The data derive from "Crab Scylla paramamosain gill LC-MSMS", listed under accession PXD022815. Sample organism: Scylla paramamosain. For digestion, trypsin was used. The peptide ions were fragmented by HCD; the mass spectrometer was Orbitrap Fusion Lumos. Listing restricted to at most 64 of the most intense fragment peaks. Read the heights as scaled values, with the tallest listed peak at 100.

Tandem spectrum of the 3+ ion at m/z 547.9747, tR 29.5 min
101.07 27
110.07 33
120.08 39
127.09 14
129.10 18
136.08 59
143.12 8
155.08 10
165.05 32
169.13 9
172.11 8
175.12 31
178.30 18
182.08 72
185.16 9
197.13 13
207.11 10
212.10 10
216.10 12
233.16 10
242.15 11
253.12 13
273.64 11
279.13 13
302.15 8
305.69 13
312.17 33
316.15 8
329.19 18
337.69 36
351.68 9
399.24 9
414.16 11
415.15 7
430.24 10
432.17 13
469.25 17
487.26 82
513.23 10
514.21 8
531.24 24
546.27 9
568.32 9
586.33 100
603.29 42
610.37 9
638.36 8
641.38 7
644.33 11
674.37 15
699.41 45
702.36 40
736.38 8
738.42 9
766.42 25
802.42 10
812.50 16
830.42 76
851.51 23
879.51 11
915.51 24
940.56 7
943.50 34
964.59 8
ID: RLEM[+15.9949]GVQIIVGTPGR - 0.99
Formula: C70H124N22O21S
Theoretical neutral mass: 1640.9032 Da
Precursor mass error: -0.6 ppm
Matched intensity: 57%
Protein match: Eukaryotic initiation factor 4A (O3P69_006592, A0AAW0U6S6)
Precursor neutral mass: 1640.902 Da
Order not shown by the fragments: R1-E3, P13-G14
Assigned peaks:
* 101.07 = immonium Q
* 127.09 = b2-NH3(2+)
* 155.08 = int. PG
* 175.12 = y1
* 207.11 = y4-NH3(2+)
* 242.15 = int. QI
* 273.64 = b4(2+)
* 302.15 = b5(2+)
* 312.17 = y3-NH3
* 329.19 = y3
* 351.68 = b6(2+)
* 399.24 = b3
* 430.24 = y4
* 469.25 = y5-H2O
* 487.26 = y5
* 546.27 = b4
* 568.32 = y6-H2O
* 586.33 = y6
* 603.29 = b5
* 638.36 = b6-CH4SO
* 674.37 = a6
* 699.41 = y7
* 702.36 = b6
* 766.42 = b7-CH4SO
* 802.42 = a7
* 812.50 = y8
* 830.42 = b7
* 879.51 = b8-CH4SO
* 915.51 = a8
* 940.56 = y9
* 943.50 = b8